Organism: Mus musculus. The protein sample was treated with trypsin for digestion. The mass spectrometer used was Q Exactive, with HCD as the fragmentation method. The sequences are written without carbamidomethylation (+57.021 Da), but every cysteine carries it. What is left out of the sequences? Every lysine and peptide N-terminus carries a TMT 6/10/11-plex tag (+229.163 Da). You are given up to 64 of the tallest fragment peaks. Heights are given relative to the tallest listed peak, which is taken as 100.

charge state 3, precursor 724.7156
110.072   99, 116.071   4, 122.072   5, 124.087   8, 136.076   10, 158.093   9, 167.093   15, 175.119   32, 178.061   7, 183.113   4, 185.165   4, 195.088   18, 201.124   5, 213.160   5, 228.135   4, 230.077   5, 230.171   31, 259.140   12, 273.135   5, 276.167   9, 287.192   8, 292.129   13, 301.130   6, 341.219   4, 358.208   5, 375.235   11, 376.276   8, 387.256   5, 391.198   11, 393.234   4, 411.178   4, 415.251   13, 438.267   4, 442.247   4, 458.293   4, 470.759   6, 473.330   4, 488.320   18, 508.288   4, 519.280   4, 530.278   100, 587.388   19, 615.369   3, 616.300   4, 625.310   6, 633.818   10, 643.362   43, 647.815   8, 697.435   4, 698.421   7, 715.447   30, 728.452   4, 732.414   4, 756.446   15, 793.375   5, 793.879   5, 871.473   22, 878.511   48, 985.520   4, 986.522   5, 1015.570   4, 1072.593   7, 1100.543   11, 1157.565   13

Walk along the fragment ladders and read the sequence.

Precursor m/z 724.7156, charge 3+, neutral mass 2171.125 Da.

Start at 19.018 (water plus a proton) and follow the y series from the C-terminus:
y1 175.119: +156.101 = R
y2 276.167: +101.048 = T
y3 375.235: +99.068 = V
y4 488.320: +113.085 = L/I
y5 587.388: +99.068 = V
y6 715.447: +128.059 = Q
y7 878.511: +163.064 = Y
y8 1015.570: +137.059 = H
y9 1072.593: +57.023 = G
Last y ion to MH+: 1099.54 = an unassigned stretch

b series | from N-terminus | start H+ (1.007):
b1 287.192: +286.185 = G with the terminal +229.16
b2 415.251: +128.059 = Q
b3 530.278: +115.027 = D
b4 643.362: +113.084 = L/I
b5 756.446: +113.084 = L/I
b6 871.473: +115.027 = D
b7 985.520: +114.047 = N
b8 1100.543: +115.023 = possibly D
b9 1157.565: +57.022 = G

These steps get as far as GQDLLDN[115.023]GHYQVLVTR, leaving the gaps open. Mass does not tell L from I, so L stands for either.

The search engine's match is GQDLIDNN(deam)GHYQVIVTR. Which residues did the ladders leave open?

N(deam) weighs 115.027, for the gap of 115.023.
The whole peptide comes to 2171.117 Da, against 2171.125 measured.

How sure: near certain, 99%
What each peak is:
y1 175.12
y2 276.17
y3 375.24
y4 488.32
y5 587.39
y6 715.45
y7 878.51
y8 1015.57
y8++ 508.29
y9 1072.59
b1 287.19
b2 415.25
b3 530.28
b4 643.36
b5 756.45
b6 871.47
b7 985.52
b8 1100.54
b9 1157.57
b10++ 647.82
b12++ 793.38
y1-NH3 158.09
y2-NH3 259.14
y3-NH3 358.21
y6-H2O 697.44
y6-NH3 698.42
a2 387.26
a4 615.37
a5 728.45
int. GH-CO 167.09
int. VT-H2O 183.11
int. VI-CO 185.17
int. GH 195.09
int. VT 201.12
int. VI 213.16
int. QV 228.14
int. DN 230.08
int. HY-CO 273.14
int. YQ 292.13
int. HY 301.13
int. QVI 341.22
int. YQV 391.20
immonium H 110.07
immonium Y 136.08
cleaved tag 230.17
b12++ M+1 793.88
b7 M+1 986.52